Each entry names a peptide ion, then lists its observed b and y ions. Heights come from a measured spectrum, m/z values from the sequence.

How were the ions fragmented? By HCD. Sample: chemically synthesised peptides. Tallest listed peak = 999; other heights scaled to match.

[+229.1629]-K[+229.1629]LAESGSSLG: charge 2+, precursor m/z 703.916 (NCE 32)
189.12, 80 "y2"
276.16, 20 "y3"
494.32, 140 "b5²⁺"
522.83, 230 "b6²⁺"
566.34, 599 "b7²⁺"
587.43, 70 "b1"
609.86, 999 "b8²⁺"
666.40, 270 "b9²⁺"
700.51, 40 "b2"
771.55, 40 "b3"
900.59, 60 "b4"
987.62, 30 "b5"
1044.65, 30 "b6"
1131.68, 50 "b7"
1218.71, 40 "b8"

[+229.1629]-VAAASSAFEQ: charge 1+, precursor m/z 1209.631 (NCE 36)
329.24, 709 "b1"
400.28, 909 "b2"
471.31, 999 "b3"
542.35, 629 "b4"
629.38, 440 "b5"
716.41, 360 "b6"
787.45, 250 "b7"
934.52, 120 "b8"
1063.56, 70 "b9"

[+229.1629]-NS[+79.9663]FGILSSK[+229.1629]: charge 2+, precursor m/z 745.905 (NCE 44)
344.21, 999 "b1"
376.28, 649 "y1"
463.31, 490 "y2"
511.21, 20 "b2"
550.34, 759 "y3"
663.42, 549 "y4"
715.30, 80 "b4"
776.51, 80 "y5"
833.53, 240 "y6"
980.60, 100 "y7"

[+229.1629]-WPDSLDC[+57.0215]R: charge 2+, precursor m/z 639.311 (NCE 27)
175.12, 40 "y1"
335.15, 999 "y2"
416.25, 290 "b1"
628.33, 220 "b3"
650.29, 230 "y5"
715.36, 10 "b4"
828.45, 20 "b5"
862.37, 150 "y7"
943.47, 350 "b6"

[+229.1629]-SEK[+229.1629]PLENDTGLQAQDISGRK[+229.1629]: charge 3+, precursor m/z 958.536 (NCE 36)
295.20, 238 "y3²⁺"
376.28, 951 "y1"
395.26, 951 "y5²⁺"
446.24, 285 "b2"
552.32, 285 "y8²⁺"
571.84, 238 "b6²⁺"
676.43, 238 "y4"
686.38, 666 "b8²⁺"
701.40, 238 "y11²⁺"
736.90, 333 "b9²⁺"
751.93, 951 "y12²⁺"
765.41, 666 "b10²⁺"
789.51, 809 "y5"
803.50, 999 "b3"
821.96, 476 "b11²⁺"
885.99, 523 "b12²⁺"
904.54, 333 "y6"
921.50, 380 "b13²⁺"
930.98, 380 "y15²⁺"
1032.60, 285 "y7"
1036.05, 476 "y17²⁺"
1043.05, 380 "b15²⁺"
1103.64, 428 "y8"
1214.68, 285 "y18²⁺"
1231.70, 285 "y9"
1371.75, 571 "b8"

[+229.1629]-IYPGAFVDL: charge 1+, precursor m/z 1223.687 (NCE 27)
343.25, 350 "b1"
506.32, 999 "b2"
603.37, 40 "b3"
660.39, 100 "b4"
718.38, 519 "y7"
731.43, 260 "b5"
878.50, 360 "b6"
881.44, 490 "y8"
977.57, 340 "b7"
1092.59, 519 "b8"

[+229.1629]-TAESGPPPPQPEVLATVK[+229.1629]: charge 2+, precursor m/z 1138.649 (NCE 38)
331.22, 250 "b1"
376.28, 529 "y1"
402.26, 240 "b2"
475.34, 220 "y2"
531.30, 440 "b3"
576.39, 320 "y3"
618.33, 360 "b4"
655.90, 10 "y10²⁺"
675.35, 999 "b5"
704.42, 290 "y11²⁺"
752.95, 120 "y12²⁺"
760.51, 190 "y5"
772.40, 599 "b6"
801.48, 140 "y13²⁺"
859.58, 80 "y6"
869.46, 160 "b7"
966.51, 40 "b8"
988.62, 10 "y7"
1085.68, 340 "y8"
1191.62, 160 "b10"
1213.74, 30 "y9"
1310.79, 110 "y10"
1407.84, 180 "y11"
1417.72, 20 "b12"
1504.89, 90 "y12"
1516.78, 10 "b13"
1601.95, 40 "y13"
1658.97, 10 "y14"

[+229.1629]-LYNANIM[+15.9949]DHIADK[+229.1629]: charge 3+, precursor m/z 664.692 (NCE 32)
343.25, 91 "b1"
376.28, 394 "y1"
406.75, 212 "y5²⁺"
464.26, 61 "y6²⁺"
491.30, 182 "y2"
506.32, 30 "b2"
537.78, 30 "y7²⁺"
562.34, 999 "y3"
594.32, 30 "y8²⁺"
620.36, 121 "b3"
659.33, 272 "b9²⁺"
675.42, 394 "y4"
691.40, 121 "b4"
715.87, 121 "b10²⁺"
751.39, 61 "b11²⁺"
805.44, 303 "b5"
808.90, 61 "b12²⁺"
812.48, 61 "y5"
918.52, 333 "b6"
927.51, 91 "y6"
1065.56, 61 "b7"
1180.59, 151 "b8"

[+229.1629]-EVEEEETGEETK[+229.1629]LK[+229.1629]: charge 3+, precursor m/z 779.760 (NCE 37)
359.21, 881 "b1"
376.28, 999 "y1"
423.81, 235 "y3²⁺"
458.28, 470 "b2"
474.34, 646 "y4²⁺"
489.36, 411 "y2"
538.86, 411 "y5²⁺"
587.32, 529 "b3"
603.38, 59 "y6²⁺"
631.89, 353 "y7²⁺"
682.41, 588 "y8²⁺"
716.37, 411 "b4"
746.93, 353 "y9²⁺"
811.46, 235 "y10²⁺"
845.41, 353 "b5"
846.62, 118 "y3"
875.98, 235 "y11²⁺"
924.96, 235 "b12²⁺"
940.50, 411 "y12²⁺"
947.67, 176 "y4"
974.45, 294 "b6"
981.50, 176 "b13²⁺"
990.03, 353 "y13²⁺"
1075.50, 118 "b7"
1076.71, 118 "y5"
1261.56, 176 "b9"

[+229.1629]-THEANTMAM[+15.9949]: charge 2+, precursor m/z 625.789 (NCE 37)
166.05, 999 "y1"
237.09, 426 "y2"
331.22, 85 "b1"
334.68, 329 "b4²⁺"
391.70, 743 "b5²⁺"
442.23, 487 "b6²⁺"
468.28, 280 "b2"
597.32, 378 "b3"
668.36, 366 "b4"
782.40, 524 "b5"
883.45, 341 "b6"
1014.49, 231 "b7"
1085.52, 85 "b8"